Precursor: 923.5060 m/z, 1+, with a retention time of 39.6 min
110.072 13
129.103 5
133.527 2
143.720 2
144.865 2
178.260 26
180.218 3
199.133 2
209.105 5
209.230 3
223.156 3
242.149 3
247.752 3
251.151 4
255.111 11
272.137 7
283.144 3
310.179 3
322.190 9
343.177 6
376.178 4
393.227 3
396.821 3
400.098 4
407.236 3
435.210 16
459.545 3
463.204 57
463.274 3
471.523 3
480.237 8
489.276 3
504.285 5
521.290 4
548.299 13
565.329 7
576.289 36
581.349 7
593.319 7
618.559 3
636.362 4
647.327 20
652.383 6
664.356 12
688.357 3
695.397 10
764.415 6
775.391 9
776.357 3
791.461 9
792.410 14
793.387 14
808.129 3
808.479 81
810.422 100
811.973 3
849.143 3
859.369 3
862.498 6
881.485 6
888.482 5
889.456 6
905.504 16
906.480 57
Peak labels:
imm(H) 110.072
internal-AH 209.105
internal-HI-CO 223.156
internal-HI 251.151
b2 272.137
internal-AHI 322.190
b3 343.177
internal-AHIA 393.227
b4-NH3 463.204
b4 480.237
a5 565.329
b5-NH3 576.289
y5 581.349
b5 593.319
a6 636.362
b6-NH3 647.327
y6 652.383
b6 664.356
b7-NH3 775.391
y7-NH3 791.461
b7 792.410
y7 808.479
parent-H2O 905.504
parent-NH3 906.480
Matches:
1. DRAHIAQL - almost certain, 99%
Elemental formula: C39H66N14O12; Precursor mass error: +0.3 ppm; Matched intensity: 57%; Bond coverage: 7 of 7; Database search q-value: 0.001; Observed mass: 922.499 Da; Order taken from the database: none

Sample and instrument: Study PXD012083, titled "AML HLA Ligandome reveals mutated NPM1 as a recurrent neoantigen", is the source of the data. Sample origin: Homo sapiens. Experimental condition: clinical group: acute myeloid leukemia; extract: HLA-bound peptides (immunoprecipitation). The spectra come from peptides that were not subjected to protease digestion. Spectra were acquired by HCD fragmentation.